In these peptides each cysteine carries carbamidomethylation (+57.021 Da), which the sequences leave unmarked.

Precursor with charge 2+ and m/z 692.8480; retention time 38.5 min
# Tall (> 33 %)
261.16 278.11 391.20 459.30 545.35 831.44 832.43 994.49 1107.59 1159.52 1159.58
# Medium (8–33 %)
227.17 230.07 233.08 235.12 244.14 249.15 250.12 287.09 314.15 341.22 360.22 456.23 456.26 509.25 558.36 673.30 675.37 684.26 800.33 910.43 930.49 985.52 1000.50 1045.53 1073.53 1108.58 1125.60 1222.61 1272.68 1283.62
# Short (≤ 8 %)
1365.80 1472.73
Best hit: YNLYGNDLKER
Probability: 90%
Competing matches: none close
PTMs: none | Molecular formula: C61H93N17O20 | Monoisotopic mass: 1383.6783 Da | Precursor mass error: +2.3 ppm | Matched intensity: 39% | Backbone bonds with an ion: 4 of 10 | Precursor neutral mass: 1383.681 Da | Residues the ladder does not order: Y1-N2, G5-D7, L8-R11
What each peak is: y7 831.44, b2 278.11, y8 994.49, y9 1107.59, b3 391.20, y4 545.35, a2 250.12

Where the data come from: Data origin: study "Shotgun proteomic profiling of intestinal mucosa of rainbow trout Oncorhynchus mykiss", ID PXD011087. Species of origin: Oncorhynchus mykiss. Conditions of this sample: material: posterior intestinal mucosa; treatment: Yersinia ruckeri biotype 2 (A7959-11) bath exposure; time: 3 days post exposure; extract: FASP tryptic digest. Proteolytic enzyme: trypsin. Mass spectrometer used: TripleTOF 5600.